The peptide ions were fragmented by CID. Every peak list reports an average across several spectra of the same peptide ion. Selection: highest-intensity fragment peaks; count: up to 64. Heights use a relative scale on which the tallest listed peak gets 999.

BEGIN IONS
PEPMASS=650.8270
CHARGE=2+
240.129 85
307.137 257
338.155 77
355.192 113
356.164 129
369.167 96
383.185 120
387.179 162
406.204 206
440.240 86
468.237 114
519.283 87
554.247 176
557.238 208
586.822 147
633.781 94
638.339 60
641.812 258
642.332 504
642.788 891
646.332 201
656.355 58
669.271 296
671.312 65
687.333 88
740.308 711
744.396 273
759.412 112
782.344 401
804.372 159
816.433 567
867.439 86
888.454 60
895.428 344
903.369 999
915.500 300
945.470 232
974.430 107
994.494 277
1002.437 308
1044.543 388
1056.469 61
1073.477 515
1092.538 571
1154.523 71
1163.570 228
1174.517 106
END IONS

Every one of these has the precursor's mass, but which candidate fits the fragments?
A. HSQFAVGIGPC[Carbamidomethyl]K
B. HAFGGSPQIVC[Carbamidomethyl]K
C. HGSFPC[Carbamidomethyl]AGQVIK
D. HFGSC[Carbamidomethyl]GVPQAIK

Select B (HAFGGSPQIVC[Carbamidomethyl]K). Matched b and y ions: 4 for A, 14 for B, 2 for C and 2 for D.

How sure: 99%
Peaks accounted for: 1092.538 -> y10 | 782.344 -> b8 | 895.428 -> b9 | 994.494 -> b10 | 744.396 -> y6 | 641.812 -> precursor-H2O(2+) | 307.137 -> y2 | 945.470 -> y9 | 1163.570 -> y11 | 557.238 -> b6 | 406.204 -> y3 | 356.164 -> b3 | 519.283 -> y4 | 867.439 -> a9 | 338.155 -> b3-H2O | 1154.523 -> b11 | 888.454 -> y8